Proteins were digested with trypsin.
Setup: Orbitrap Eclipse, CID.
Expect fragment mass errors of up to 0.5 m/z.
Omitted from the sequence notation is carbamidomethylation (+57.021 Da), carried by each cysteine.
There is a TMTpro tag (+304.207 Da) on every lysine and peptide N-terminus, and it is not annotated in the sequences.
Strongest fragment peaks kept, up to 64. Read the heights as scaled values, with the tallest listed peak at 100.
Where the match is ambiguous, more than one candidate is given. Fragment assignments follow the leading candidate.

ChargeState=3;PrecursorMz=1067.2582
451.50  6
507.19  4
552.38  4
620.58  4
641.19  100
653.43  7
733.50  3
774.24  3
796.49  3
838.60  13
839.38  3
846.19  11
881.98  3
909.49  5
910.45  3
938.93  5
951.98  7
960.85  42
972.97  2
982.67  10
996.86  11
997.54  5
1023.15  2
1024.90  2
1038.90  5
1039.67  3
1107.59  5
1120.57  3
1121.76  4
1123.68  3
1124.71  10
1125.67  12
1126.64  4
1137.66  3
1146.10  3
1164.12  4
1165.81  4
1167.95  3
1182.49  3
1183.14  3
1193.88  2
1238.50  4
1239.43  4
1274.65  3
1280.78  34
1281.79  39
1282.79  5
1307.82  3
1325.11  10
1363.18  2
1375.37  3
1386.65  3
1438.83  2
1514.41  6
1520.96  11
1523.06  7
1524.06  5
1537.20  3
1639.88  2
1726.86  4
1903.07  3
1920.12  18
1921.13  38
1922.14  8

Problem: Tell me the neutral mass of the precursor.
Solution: Result 3198.753 Da; calc: (m/z − 1.00728) × 3.

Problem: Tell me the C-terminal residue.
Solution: K, that is, lysine.

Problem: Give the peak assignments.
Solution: 451.50 y1; 552.38 y2; 653.43 y3; 838.60 y5; 909.49 y6; 996.86 y7; 1124.71 y8; 1438.83 y11; 1920.12 y16; 960.85 y16++; 507.19 b2; 620.58 b3; 733.50 b4; 1165.81 b5; 1280.78 b6; 641.19 b6++; 846.19 b10++; 1038.90 b14++; 1325.11 b20++; 1375.37 b21++; 1307.82 y10-NH3; 1903.07 y16-NH3; 1281.79 y19-H2O++; 910.45 y6 M+1

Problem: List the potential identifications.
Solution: SDILKDPPSEANSIQSANATTK [confident, 99%]

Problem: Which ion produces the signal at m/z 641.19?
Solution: The peak at m/z 641.19 belongs to b6++, i.e. the first 6 residues (SDILKD), charge 2+.

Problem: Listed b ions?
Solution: b2, b3, b4, b5, b6, b10, b14, b20 and b21.

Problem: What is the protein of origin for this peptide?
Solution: RING1 and YY1-binding protein (RYBP, Q8N488), residues 115 to 136.